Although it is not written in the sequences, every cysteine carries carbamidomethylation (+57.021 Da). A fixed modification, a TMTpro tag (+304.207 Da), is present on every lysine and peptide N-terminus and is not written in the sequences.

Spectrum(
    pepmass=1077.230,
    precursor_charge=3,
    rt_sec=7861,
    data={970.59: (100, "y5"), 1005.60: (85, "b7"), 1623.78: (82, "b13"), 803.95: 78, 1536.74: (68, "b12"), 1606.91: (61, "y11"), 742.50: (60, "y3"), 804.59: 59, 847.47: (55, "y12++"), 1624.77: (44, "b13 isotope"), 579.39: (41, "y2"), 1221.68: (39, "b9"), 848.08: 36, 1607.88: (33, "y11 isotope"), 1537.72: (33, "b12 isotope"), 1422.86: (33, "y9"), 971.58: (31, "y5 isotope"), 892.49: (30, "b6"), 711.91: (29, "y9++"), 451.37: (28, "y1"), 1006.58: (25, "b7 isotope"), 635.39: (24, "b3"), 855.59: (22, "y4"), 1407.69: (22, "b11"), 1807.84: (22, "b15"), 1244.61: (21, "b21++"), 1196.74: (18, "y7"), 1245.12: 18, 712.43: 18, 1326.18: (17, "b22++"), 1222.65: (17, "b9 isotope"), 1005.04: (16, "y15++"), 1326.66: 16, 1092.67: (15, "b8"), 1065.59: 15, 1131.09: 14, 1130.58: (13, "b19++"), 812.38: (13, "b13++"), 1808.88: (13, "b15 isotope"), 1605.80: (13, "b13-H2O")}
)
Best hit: CAVGSILSEGEESPSPELIDLYQK, 0.99
Theoretical neutral mass: 3228.6721 Da
Explained intensity: 82%
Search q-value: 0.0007
Observed mass: 3228.668 Da
Residues the ladder does not order: C1-V3, G4-I6, G10-E11, P14-S15, P16-E17

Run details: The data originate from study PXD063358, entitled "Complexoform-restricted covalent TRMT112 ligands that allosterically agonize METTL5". The analysed material came from Homo sapiens. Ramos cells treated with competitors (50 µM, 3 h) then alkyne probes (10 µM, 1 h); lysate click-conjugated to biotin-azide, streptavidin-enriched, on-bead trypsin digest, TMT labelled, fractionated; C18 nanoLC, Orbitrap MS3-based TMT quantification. Sample details: strain: Ramos; material: cells; extract: streptavidin enrichment of probe-labelled proteins (protein-directed ABPP); method: TMT multiplex, MS3, Orbitrap; multiplexed conditions: DMSO or competitors FWG-1A, FWG-1B, FWG-2A, FWG-2B (50 µM, 3 h) followed by alkyne probes FWG-3A, FWG-3B, FWG-4A, FWG-4B (10 µM, 1 h); fraction: 06. Enzyme: trypsin. MS2 fragmentation method: CID. Expect fragment mass errors of up to 0.5 m/z.